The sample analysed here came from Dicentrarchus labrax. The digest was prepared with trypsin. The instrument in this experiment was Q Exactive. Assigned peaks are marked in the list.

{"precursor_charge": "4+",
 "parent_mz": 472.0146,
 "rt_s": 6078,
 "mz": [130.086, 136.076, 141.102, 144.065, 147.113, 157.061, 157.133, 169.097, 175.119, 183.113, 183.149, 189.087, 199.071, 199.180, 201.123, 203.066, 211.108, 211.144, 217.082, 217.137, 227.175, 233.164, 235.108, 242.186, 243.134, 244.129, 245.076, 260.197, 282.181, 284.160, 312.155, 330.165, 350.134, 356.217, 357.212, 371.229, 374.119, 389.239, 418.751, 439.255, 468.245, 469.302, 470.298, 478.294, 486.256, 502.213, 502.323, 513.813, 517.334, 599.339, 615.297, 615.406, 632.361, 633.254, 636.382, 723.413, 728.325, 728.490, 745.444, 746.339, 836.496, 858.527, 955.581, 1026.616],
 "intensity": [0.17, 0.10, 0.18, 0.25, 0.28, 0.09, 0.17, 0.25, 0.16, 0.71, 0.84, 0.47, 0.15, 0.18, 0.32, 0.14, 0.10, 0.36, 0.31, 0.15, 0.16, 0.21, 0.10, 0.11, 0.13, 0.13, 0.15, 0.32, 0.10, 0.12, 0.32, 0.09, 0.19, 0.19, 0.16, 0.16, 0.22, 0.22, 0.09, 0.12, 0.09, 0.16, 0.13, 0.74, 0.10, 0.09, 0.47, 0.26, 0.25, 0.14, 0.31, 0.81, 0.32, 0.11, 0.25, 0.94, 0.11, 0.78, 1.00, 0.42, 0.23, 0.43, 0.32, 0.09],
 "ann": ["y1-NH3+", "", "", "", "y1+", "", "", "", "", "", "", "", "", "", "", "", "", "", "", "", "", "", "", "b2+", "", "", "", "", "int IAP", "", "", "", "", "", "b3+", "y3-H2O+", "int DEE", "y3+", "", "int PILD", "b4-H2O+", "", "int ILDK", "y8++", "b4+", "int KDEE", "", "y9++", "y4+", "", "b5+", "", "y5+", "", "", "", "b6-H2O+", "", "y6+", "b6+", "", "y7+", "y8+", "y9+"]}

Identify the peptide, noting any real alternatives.
LKDEEMIAPILDKLEK
Estimated probability: 98%

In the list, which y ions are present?
y1, y3, y4, y5, y6, y7, y8 and y9.

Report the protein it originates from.
Obg like ATPase 1 (A0A8C4EGE8), residues 153 to 168 (shared; other genes: 2).

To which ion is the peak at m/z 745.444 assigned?
The peak at m/z 745.444 is assigned to y6+, which represents the last 6 residues (LDKLEK), charge 1+.